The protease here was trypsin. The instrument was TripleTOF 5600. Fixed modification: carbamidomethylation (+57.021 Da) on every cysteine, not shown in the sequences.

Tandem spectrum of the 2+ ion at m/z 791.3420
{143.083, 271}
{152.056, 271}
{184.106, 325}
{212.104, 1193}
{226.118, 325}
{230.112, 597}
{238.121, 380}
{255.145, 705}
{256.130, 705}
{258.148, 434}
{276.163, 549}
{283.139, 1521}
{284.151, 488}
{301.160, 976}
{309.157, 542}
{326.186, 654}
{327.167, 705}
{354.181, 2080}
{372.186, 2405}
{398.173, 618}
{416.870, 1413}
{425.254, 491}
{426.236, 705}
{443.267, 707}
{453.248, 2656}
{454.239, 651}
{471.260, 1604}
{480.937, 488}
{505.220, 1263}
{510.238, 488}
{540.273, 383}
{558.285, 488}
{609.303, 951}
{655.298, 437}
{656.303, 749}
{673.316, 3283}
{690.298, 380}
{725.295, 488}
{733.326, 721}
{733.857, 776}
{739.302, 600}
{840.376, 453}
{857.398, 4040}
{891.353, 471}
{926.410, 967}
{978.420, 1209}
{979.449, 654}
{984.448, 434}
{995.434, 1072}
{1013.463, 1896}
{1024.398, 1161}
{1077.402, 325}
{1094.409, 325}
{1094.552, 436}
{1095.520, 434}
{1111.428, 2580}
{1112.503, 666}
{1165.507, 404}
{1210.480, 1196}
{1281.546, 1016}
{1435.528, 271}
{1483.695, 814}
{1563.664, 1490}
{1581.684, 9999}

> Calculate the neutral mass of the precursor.
1580.669 Da, obtained as 2 × (m/z − 1.00728).

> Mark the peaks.
y4: 505.220
y6 +PA: 673.316
y8 +PS: 857.398
y9 +S(ph): 1024.398
y10 +S: 1111.428
y11 +V: 1210.480
y12 +A: 1281.546
b3 +AGT: 230.112
b5 +AA: 372.186
b6 +V: 471.260
b7 +S: 558.285
b8 +S(ph): 725.295
y2-H2O: 258.148
y6-H2O: 655.298
y8-NH3: 840.376
y9-H3PO4: 926.410
y10-H3PO4: 1013.463
y10-NH3: 1094.409
y11-H3PO4: 1112.503
b3-H2O: 212.104
b4-H2O: 283.139
b5-H2O: 354.181
b6-H2O: 453.248
b7-H2O: 540.273
b10-H2O: 891.353
p: 1581.684
int. AA: 143.083
int. SPA: 256.130

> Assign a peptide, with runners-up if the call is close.
  AGTAAVSS(ph)PSPANDEK (prob. 99%)

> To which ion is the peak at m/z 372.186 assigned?
The identity of the m/z 372.186 peak is b5: the first 5 residues (AGTAA), charge 1+.

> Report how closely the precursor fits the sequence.
Since the calculated m/z is 791.3432, the error works out to -1.6 ppm.

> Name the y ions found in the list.
y4, y6, y8, y9, y10, y11 and y12.